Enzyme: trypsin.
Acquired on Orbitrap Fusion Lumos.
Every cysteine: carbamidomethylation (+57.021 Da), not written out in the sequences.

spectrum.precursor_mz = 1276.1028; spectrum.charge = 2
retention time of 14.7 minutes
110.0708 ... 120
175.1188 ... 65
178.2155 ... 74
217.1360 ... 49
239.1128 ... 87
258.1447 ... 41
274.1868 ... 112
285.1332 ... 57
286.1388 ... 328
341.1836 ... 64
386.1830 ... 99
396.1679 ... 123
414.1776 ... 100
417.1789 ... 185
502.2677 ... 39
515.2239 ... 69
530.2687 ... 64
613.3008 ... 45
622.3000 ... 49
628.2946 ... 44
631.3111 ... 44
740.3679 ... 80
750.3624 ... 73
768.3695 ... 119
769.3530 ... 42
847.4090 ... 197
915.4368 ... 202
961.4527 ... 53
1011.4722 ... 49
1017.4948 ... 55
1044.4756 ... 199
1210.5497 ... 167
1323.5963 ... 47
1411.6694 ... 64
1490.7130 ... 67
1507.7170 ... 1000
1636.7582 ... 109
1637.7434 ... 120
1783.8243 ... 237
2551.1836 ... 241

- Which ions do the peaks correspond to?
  [(110.0708, "imm. H"), (175.1188, "y1"), (239.1128, "internal TH"), (258.1447, "a3"), (274.1868, "y2"), (285.1332, "internal HF"), (286.1388, "b3"), (386.1830, "internal THF"), (396.1679, "internal HFE-H2O"), (414.1776, "internal HFE"), (417.1789, "b4"), (502.2677, "a5"), (515.2239, "internal THFE"), (530.2687, "b5"), (613.3008, "b6-H2O"), (631.3111, "b6"), (750.3624, "b7-H2O"), (768.3695, "b7"), (847.4090, "y7"), (915.4368, "b8"), (1011.4722, "y17^2+"), (1044.4756, "b9"), (1210.5497, "y10"), (1507.7170, "y13"), (1636.7582, "y14"), (1783.8243, "y15"), (2551.1836, "parent")]

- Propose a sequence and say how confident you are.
  GDIMITHFEPSISFEGLCNEVR
Confidence: high

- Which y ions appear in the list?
  y1, y2, y7, y10, y13, y14, y15 and y17.

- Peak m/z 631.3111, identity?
  m/z 631.3111 is labelled b6, which refers to the first 6 residues (GDIMIT), charge 1+.